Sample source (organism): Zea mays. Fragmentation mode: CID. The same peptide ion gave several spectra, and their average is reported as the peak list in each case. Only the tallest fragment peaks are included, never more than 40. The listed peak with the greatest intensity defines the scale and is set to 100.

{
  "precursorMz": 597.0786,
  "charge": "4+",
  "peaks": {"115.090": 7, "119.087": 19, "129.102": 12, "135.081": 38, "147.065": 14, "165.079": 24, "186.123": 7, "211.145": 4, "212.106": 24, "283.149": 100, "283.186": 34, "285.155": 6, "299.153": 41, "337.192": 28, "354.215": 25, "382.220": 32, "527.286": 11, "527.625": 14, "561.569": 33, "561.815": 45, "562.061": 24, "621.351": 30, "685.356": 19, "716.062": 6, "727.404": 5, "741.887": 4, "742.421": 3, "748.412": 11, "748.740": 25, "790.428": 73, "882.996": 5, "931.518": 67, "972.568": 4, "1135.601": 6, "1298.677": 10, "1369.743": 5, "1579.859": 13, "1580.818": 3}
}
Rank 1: AAPNAVPGKPLAYYALREEVQK
Conf.: good
Could also be: nothing close
Modified residues: none; Matched intensity: 52%; Order not fixed by the main ion series: N4-V6, G8-K9, A15-K22
Peak labels: {"a2": 115.090, "y1-H2O": 129.102, "int(NAV)": 285.155, "y13^3+": 527.286, "y13^3+ M+1": 527.625, "y20^4+": 561.569, "y20^4+ M+1": 561.815, "y20^4+ M+2": 562.061, "b7": 621.351, "y11^2+": 685.356, "y19^3+": 716.062, "y12^2+": 741.887, "y20^3+": 748.412, "y20^3+ M+1": 748.740, "y13^2+": 790.428, "y15^2+": 882.996, "y16^2+": 931.518, "y8": 972.568, "y9": 1135.601, "y10": 1298.677, "y11": 1369.743, "y13": 1579.859, "b16-NH3": 1580.818}